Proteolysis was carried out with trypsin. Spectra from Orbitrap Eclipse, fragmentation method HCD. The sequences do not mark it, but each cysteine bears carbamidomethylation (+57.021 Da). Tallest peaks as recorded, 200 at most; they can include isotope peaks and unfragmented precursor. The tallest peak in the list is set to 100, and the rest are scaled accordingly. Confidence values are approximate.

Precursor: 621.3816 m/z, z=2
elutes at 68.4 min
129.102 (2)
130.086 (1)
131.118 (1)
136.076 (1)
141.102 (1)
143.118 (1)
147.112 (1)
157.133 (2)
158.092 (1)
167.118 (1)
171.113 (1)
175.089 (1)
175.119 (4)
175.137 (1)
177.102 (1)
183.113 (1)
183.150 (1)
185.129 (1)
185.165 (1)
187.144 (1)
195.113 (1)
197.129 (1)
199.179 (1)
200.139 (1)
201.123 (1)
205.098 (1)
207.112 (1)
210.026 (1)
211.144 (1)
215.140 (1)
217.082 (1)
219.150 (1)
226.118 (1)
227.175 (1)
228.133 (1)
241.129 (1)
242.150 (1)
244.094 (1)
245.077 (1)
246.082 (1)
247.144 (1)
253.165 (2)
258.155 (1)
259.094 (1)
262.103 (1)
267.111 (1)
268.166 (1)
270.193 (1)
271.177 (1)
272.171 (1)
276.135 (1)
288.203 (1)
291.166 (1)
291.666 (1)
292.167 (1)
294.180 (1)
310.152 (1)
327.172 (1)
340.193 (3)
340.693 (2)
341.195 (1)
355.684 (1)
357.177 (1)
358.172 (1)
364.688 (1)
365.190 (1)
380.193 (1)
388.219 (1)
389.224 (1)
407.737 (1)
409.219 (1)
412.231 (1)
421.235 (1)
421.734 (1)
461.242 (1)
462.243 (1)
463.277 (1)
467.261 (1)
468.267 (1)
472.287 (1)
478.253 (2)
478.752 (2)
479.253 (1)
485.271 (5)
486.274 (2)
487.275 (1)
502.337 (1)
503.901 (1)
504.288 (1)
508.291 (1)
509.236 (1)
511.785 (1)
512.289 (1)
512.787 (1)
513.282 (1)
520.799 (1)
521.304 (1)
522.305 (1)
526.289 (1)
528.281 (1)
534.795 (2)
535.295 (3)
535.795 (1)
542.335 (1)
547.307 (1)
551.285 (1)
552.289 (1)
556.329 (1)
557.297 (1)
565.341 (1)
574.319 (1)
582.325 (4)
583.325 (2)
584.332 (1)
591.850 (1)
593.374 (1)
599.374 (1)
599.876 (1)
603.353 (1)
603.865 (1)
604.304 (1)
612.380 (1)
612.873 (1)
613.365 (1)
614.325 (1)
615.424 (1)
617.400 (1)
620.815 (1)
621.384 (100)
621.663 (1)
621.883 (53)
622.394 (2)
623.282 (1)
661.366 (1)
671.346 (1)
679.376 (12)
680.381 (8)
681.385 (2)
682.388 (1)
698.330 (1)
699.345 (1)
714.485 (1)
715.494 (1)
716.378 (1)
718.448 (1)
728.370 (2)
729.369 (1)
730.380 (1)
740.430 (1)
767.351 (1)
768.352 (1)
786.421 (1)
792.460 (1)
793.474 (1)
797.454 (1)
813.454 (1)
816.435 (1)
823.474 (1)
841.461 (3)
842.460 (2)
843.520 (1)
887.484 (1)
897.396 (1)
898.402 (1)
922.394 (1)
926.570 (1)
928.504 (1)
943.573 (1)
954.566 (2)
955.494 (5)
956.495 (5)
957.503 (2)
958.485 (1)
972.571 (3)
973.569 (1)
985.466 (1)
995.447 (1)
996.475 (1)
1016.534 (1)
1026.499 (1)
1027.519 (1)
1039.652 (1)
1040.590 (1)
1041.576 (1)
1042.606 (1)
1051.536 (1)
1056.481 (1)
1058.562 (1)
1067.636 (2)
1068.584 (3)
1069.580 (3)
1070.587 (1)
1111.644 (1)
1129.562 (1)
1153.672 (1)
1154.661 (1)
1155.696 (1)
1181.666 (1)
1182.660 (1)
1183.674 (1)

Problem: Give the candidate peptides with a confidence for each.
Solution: LREEVITLIR
Assignment confidence: very high, 99%
Runners-up: n/a

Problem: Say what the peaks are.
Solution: 175.119 y1+; 288.203 y2+; 502.337 y4+; 615.424 y5+; 714.485 y6+; 843.520 y7+; 972.571 y8+; 270.193 b2+; 528.281 b4+; 740.430 b6+; 841.461 b7+; 421.235 b7++; 954.566 b8+; 1067.636 b9+; 158.092 y1-NH3+; 271.177 y2-NH3+; 1111.644 y9-NH3+; 556.329 y9-NH3++; 253.165 b2-NH3+; 823.474 b7-H2O+; 412.231 b7-H2O++; 926.570 a8+; 1039.652 a9+; 612.380 precursor-H2O++; 612.873 precursor-NH3++; 621.384 precursor++; 421.734 b7++ isotope; 621.883 precursor++ isotope; 715.494 y6+ isotope; 842.460 b7+ isotope; 973.569 y8+ isotope
Likely interfering peptide: LEHENPSDPQTPLIFK (3+, m/z 622.32): 147.112 y1+; 294.180 y2+; 380.193 b3+; 509.236 b4+; 617.400 y5+; 623.282 b5+; 718.448 y6+; 922.394 b8+